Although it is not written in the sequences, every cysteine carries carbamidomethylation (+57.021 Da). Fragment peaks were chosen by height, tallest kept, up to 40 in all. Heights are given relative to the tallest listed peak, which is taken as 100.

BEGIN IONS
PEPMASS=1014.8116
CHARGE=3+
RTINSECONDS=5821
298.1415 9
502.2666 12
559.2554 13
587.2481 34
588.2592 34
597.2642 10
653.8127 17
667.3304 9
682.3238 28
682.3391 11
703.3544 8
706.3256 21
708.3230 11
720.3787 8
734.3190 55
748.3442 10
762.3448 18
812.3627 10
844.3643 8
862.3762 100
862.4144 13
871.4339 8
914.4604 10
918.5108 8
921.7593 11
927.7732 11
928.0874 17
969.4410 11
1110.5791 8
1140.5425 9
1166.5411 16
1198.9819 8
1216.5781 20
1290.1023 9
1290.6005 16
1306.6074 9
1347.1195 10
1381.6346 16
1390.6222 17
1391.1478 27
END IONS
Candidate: CPESLFQPSFLGMEVAGIHETTFNSIM
Estimated probability: 0.90
Modified residues: only the fixed ones
Error: +5.1 ppm
Bond coverage: 8 of 26
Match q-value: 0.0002
Labelled peaks: 587.2481 b5 | 734.3190 b6 | 862.3762 b7 | 1306.6074 b11 | 1216.5781 b22++ | 1290.1023 b23++ | 1347.1195 b24++ | 1390.6222 b25++ | 844.3643 b7-H2O | 1381.6346 b25-H2O++ | 559.2554 a5 | 706.3256 a6 | 502.2666 internal PSFLG | 1290.6005 b23++ 13C

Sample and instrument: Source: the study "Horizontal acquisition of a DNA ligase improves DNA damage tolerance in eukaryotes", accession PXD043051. Sample species: Adineta vaga. Soluble protein extraction by Dounce lysis, dialysis, FASP tryptic digestion, nanoUHPLC (C18 25 cm) on timsTOF Pro (Bruker) nanoLC-MS/MS. Recorded for this sample: material: whole animal soluble protein extract. Protease used: trypsin. The measurements were made on timsTOF Pro.